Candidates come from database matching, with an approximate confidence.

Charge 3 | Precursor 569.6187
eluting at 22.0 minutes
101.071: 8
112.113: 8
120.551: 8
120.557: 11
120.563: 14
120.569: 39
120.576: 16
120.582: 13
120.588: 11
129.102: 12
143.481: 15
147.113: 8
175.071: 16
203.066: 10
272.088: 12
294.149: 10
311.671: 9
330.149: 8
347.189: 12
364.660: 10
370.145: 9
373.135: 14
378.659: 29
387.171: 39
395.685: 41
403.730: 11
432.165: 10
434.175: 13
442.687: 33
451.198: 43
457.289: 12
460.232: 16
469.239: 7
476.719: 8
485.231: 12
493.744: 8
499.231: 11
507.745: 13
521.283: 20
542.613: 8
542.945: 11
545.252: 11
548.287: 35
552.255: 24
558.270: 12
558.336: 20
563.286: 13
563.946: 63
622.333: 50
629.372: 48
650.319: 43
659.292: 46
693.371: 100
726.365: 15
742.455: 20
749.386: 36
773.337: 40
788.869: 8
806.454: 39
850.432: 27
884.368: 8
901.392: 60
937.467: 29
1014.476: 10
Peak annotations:
- immonium Q, 101.071
- y1-H2O, 129.102
- y1, 147.113
- y5^2+, 311.671
- b5^2+, 330.149
- y6^2+, 347.189
- b6-NH3^2+, 378.659
- b6^2+, 387.171
- y7^2+, 403.730
- b3, 432.165
- b7-NH3^2+, 442.687
- b7^2+, 451.198
- y4-CH4SO, 457.289
- b8-NH3^2+, 499.231
- b8^2+, 507.745
- y4, 521.283
- b4, 545.252
- p-CH4SO^3+, 548.287
- y5-CH4SO, 558.336
- p-NH3^3+, 563.946
- y5, 622.333
- y6-CH4SO, 629.372
- b5, 659.292
- y6, 693.371
- y7-CH4SO, 742.455
- b6, 773.337
- y7, 806.454
- b7-NH3, 884.368
- b7, 901.392
- b8, 1014.476
ID: C[Carbamidomethyl]RDLNNQLATAM[Oxidation]RK (very high, 99%)
PTMs: carbamidomethylation on C1 and oxidation on M12; Bonds covered: 9 of 13; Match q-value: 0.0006; Protein: Mitotic chromosome and X-chromosome-associated protein mix-1 (mix-1, Q09591); Neutral mass: 1705.834 Da; Stretches of unproven order: C1-D3, A11-R13

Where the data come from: Derived from Caenorhabditis elegans. The sample: treatment: BS3 cross-linking; dose: 0.5 mM BS3; extract: in-gel trypsin digest of cross-linked bands. Protease: trypsin. Measurements were performed with Orbitrap Ascend as the instrument.